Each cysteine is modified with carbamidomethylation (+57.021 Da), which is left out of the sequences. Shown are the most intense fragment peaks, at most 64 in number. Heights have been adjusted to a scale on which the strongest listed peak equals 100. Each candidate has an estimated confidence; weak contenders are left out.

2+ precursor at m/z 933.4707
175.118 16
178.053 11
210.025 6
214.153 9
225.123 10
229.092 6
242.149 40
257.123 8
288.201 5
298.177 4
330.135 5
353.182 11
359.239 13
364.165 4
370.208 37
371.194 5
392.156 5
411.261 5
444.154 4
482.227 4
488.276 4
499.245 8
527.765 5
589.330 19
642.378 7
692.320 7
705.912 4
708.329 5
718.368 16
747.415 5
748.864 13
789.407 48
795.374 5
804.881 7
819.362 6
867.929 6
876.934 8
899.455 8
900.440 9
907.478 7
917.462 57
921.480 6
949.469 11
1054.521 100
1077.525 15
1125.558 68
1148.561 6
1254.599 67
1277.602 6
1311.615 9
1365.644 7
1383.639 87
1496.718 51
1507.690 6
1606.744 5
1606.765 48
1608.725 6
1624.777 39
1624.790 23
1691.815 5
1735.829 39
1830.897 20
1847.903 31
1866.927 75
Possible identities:
1. IQQLEEAHQAETEALR | 0.99
Mods: none
Molecular formula: C78H128N24O29
Calculated mass: 1864.9279 Da
Intensity explained: 76%
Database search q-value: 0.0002
Protein: Nuclear mitotic apparatus protein 1 (Numa1, E9Q7G0)
Residues: 765-780
Species: Mus musculus
Neutral mass: 1864.927 Da
Order not fixed by the main ion series: none
Ions assigned:
m/z 175.118: y1
m/z 288.201: y2
m/z 359.239: y3
m/z 488.276: y4
m/z 589.330: y5
m/z 718.368: y6
m/z 789.407: y7
m/z 917.462: y8
m/z 1054.521: y9
m/z 527.765: y9 2+
m/z 1125.558: y10
m/z 1254.599: y11
m/z 1383.639: y12
m/z 692.320: y12 2+
m/z 1496.718: y13
m/z 748.864: y13 2+
m/z 1624.790: y14
m/z 876.934: y15 2+
m/z 242.149: b2
m/z 370.208: b3
m/z 949.469: b8
m/z 1077.525: b9
m/z 1148.561: b10
m/z 1277.602: b11
m/z 1507.690: b13
m/z 1691.815: b15
m/z 899.455: y8-H2O
m/z 900.440: y8-NH3
m/z 1365.644: y12-H2O
m/z 1606.765: y14-H2O
m/z 1735.829: y15-NH3
m/z 867.929: y15-H2O 2+
m/z 225.123: b2-NH3
m/z 353.182: b3-NH3
m/z 795.374: b7-NH3
m/z 214.153: a2
m/z 921.480: a8
m/z 257.123: internal QQ
m/z 499.245: internal QQLE

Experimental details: The biological material was derived from Mus musculus. Experimental condition: strain: EGFP-SSC cell line; material: spermatogonial stem cell lysate; treatment: H3K9me2 peptide bait; time: 48 h differentiation co-culture; extract: biotin-streptavidin peptide pull-down, on-bead digest. The enzyme used for digestion was trypsin. Analysis was carried out on Orbitrap Fusion Lumos. Where isotope peaks gave a fragment's charge, it was converted to its singly charged m/z.